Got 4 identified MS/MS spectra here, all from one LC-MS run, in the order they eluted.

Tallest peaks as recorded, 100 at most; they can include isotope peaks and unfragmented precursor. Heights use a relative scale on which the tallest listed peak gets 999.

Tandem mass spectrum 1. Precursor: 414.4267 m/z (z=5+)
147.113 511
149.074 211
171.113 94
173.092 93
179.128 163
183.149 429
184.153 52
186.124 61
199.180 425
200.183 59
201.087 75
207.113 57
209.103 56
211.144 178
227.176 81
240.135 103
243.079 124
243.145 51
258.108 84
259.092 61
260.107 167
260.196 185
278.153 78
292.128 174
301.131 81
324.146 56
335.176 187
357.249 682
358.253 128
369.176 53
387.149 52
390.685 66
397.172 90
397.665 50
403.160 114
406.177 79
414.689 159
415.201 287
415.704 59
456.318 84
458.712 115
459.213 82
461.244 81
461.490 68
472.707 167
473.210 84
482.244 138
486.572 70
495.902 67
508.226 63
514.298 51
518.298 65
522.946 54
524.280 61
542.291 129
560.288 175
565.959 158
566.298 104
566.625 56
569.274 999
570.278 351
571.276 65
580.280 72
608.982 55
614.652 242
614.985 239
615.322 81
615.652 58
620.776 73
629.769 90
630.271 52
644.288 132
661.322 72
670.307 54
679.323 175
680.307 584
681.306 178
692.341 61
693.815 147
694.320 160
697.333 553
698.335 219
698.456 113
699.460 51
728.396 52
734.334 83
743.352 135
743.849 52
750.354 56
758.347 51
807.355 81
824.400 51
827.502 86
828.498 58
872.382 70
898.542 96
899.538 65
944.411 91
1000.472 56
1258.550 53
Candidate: LLGAEEKEYHAEGGKVPIK - 0.99
Mods: none
Matched peaks: 357.25 y3 | 147.11 y1 | 199.18 a2 | 614.65 y17(3+) | 614.99 y17(3+)+i | 260.20 y2 | 179.13 y3(2+) | 358.25 y3+i | 698.46 y7 | 898.54 y9 | 827.50 y8 | 456.32 y4 | 258.11 internal-GAE | 734.33 b14-NH3(2+) | 227.18 b2 | 615.32 y17(3+)+2i | 899.54 y9+i | 518.30 y10(2+) | 200.18 a2+i | 828.50 y8+i | 615.65 y17(3+)+3i | 387.15 internal-GAEE | 728.40 y13(2+) | 243.15 internal-GGK | 699.46 y7+i

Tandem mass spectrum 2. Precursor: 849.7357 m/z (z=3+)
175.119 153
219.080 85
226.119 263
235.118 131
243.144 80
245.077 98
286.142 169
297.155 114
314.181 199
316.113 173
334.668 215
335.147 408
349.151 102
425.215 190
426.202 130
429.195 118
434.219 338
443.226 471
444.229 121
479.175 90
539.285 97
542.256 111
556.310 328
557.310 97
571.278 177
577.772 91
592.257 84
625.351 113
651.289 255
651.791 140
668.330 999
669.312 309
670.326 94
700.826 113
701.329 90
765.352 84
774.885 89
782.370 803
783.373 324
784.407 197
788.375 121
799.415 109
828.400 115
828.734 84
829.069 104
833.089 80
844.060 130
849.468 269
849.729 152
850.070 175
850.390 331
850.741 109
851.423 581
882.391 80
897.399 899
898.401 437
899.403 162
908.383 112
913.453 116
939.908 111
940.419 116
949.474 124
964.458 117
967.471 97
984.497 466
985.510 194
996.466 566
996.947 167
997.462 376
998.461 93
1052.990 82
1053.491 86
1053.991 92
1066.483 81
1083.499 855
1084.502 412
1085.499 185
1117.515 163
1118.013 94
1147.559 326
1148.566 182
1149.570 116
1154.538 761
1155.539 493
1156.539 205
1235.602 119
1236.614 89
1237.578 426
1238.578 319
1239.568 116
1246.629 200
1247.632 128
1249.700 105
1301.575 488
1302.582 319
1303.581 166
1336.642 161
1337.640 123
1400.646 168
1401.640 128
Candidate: ANKEILDEAYVM[+15.9949]ASVDNPHVC[+57.0215]R - 0.99
Mods: oxidation on M12 and carbamidomethylation on C21
Matched peaks: 668.33 y5 | 897.40 y7 | 1083.50 y9 | 782.37 y6 | 1154.54 y10 | 996.47 y8 | 1155.54 y10+i | 1301.58 y11 | 443.23 b4 | 984.50 b9 | 898.40 y7+i | 1237.58 y11-CH4SO | 1084.50 y9+i | 335.15 y2 | 997.46 y8+i | 434.22 y3 | 850.39 y15-CH4SO(2+) | 556.31 b5 | 1147.56 b10 | 783.37 y6+i | 1238.58 y11-CH4SO+i | 1302.58 y11+i | 651.29 y11(2+) | 334.67 y5(2+) | 1156.54 y10+2i | 1246.63 b11 | 314.18 b3 | 425.22 b4-H2O | 1085.50 y9+2i | 1148.57 b10+i | 571.28 y4 | 316.11 internal-DEA | 286.14 y4(2+) | 1400.65 y12 | 1303.58 y11+2i | 1117.52 y19(2+) | 899.40 y7+2i | 1336.64 y12-CH4SO | 175.12 y1 | 651.79 y11(2+)+i | 235.12 internal-PH | 426.20 b4-NH3 | 844.06 p-NH3(3+) | 1247.63 b11+i | 1401.64 y12+i | 1337.64 y12-CH4SO+i | 444.23 b4+i | 429.20 internal-LDEA | 1149.57 b10+2i | 913.45 b8 | 828.40 p-CH4SO(3+) | 297.16 b3-NH3 | 700.83 y12(2+) | 939.91 y16(2+) | 542.26 y9(2+) | 829.07 p-CH4SO(3+)+2i | 245.08 internal-DE | 539.29 b5-NH3 | 557.31 b5+i | 967.47 b9-NH3 | 1118.01 y19(2+)+i | 998.46 y8+2i | 1053.99 y18(2+)+2i | 577.77 y10(2+) | 701.33 y12(2+)+i | 479.18 internal-DEAY | 1053.49 y18(2+)+i | 219.08 internal-M[+15.9949]A | 828.73 p-CH4SO(3+)+i | 765.35 y6-NH3 | 1052.99 y18(2+) | 1066.48 y9-NH3 | 882.39 y15(2+) | 243.14 internal-NK

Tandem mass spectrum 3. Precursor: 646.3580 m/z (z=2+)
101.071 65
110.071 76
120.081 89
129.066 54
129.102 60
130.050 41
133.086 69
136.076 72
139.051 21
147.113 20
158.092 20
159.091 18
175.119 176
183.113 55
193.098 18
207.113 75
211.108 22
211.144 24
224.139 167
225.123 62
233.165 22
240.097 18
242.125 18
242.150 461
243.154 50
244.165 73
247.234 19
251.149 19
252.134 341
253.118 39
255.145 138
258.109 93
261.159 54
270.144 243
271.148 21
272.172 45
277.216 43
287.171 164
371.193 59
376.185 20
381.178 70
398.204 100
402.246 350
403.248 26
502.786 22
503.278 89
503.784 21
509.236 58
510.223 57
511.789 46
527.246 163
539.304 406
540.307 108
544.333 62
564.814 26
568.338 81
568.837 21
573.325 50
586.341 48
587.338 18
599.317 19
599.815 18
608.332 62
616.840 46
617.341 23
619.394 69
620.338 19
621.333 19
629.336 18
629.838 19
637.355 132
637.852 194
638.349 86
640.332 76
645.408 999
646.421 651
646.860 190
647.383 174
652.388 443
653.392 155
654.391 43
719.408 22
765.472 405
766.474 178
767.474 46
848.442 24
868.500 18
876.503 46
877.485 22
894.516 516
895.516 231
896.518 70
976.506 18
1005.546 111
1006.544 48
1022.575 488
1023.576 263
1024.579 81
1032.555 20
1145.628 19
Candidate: [+42.0106]-NLQEILHGAVR - 0.99
Mods: acetylation on the N-terminus
Matched peaks: 894.52 y8 | 1022.58 y9 | 242.15 a2 | 652.39 y6 | 539.30 y5 | 765.47 y7 | 402.25 y4 | 252.13 b2-H2O | 1023.58 y9+i | 270.14 b2 | 895.52 y8+i | 637.85 p-NH3(2+) | 766.47 y7+i | 175.12 y1 | 527.25 b4 | 653.39 y6+i | 637.36 p-H2O(2+) | 1005.55 y9-NH3 | 540.31 y5+i | 398.20 b3 | 258.11 internal-QE | 503.28 y9-NH3(2+) | 638.35 p-NH3(2+)+i | 1024.58 y9+2i | 568.34 y10(2+) | 110.07 imm(H) | 640.33 b5 | 896.52 y8+2i | 381.18 b3-NH3 | 101.07 imm(Q) | 371.19 internal-LQE | 509.24 b4-H2O | 510.22 b4-NH3 | 129.07 a1 | 243.15 a2+i | 1006.54 y9-NH3+i | 511.79 y9(2+) | 876.50 y8-H2O | 767.47 y7+2i | 654.39 y6+2i | 253.12 b2-NH3 | 403.25 y4+i | 877.49 y8-NH3 | 502.79 y9-H2O(2+) | 503.78 y9-NH3(2+)+i | 271.15 b2+i | 568.84 y10(2+)+i | 158.09 y1-NH3 | 251.15 internal-LH | 240.10 internal-QE-H2O

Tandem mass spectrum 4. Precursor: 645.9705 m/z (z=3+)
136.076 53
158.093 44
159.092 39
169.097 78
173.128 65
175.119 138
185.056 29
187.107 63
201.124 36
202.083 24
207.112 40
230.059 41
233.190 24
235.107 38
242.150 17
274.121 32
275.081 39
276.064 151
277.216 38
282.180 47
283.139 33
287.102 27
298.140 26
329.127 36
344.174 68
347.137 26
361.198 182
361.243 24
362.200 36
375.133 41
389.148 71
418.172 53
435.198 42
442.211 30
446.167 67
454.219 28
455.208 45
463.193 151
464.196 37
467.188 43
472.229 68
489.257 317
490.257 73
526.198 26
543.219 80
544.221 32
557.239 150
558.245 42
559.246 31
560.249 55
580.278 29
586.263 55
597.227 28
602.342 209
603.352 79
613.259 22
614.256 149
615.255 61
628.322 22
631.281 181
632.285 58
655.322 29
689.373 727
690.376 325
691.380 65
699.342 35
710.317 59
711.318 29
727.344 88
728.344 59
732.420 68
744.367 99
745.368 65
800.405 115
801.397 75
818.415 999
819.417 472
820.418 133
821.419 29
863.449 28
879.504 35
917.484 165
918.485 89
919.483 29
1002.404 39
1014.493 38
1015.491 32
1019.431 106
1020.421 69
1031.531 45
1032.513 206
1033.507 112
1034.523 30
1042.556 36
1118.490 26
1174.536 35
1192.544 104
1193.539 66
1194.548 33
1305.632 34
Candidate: FSNNPALC[+57.0215]N[+0.9840]VESIQWR - 0.99
Mods: carbamidomethylation on C8 and deamidation on N9
Matched peaks: 818.42 y6 | 689.37 y5 | 819.42 y6+i | 690.38 y5+i | 489.26 y3 | 602.34 y4 | 1032.51 y8 | 361.20 y2 | 631.28 b6 | 917.48 y7 | 276.06 internal-C[+57.0215]N[+0.9840] | 463.19 b4 | 557.24 internal-PALC[+57.0215]N[+0.9840] | 614.26 b6-NH3 | 175.12 y1 | 820.42 y6+2i | 800.41 y6-H2O | 1033.51 y8+i | 1019.43 b9 | 1192.54 y9 | 744.37 b7 | 918.49 y7+i | 727.34 b7-NH3 | 543.22 b5-NH3 | 169.10 internal-PA | 801.40 y6-NH3 | 490.26 y3+i | 389.15 internal-LC[+57.0215]N[+0.9840] | 472.23 y3-NH3 | 344.17 y2-NH3 | 446.17 b4-NH3 | 1193.54 y9+i | 691.38 y5+2i | 173.13 internal-SI-CO | 745.37 b7+i | 615.26 b6-NH3+i | 728.34 b7-NH3+i | 632.29 b6+i | 560.25 b5 | 282.18 internal-PAL | 158.09 y1-NH3 | 558.25 internal-PALC[+57.0215]N[+0.9840]+i | 435.20 a4 | 375.13 internal-C[+57.0215]N[+0.9840]V | 207.11 a2 | 1002.40 b9-NH3 | 159.09 imm(W) | 1014.49 y8-H2O | 235.11 b2 | 464.20 b4+i | 362.20 y2+i | 201.12 internal-SI | 1174.54 y9-H2O | 1305.63 y10 | 283.14 internal-NPA | 1194.55 y9+2i | 274.12 internal-LC[+57.0215] | 1015.49 y8-H2O+i | 544.22 b5-NH3+i | 559.25 internal-PALC[+57.0215]N[+0.9840]+2i | 442.21 internal-PALC[+57.0215] | 919.48 y7+2i | 821.42 y6+3i | 1118.49 b10 | 202.08 internal-SN | 242.15 internal-IQ

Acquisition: The sample derives from Homo sapiens. Recorded for this sample: material: cells; genotype: EGFR S1039A; extract: EGFR immunoprecipitate; method: AP-MS, Q Exactive. The protease used was trypsin. These are HCD spectra.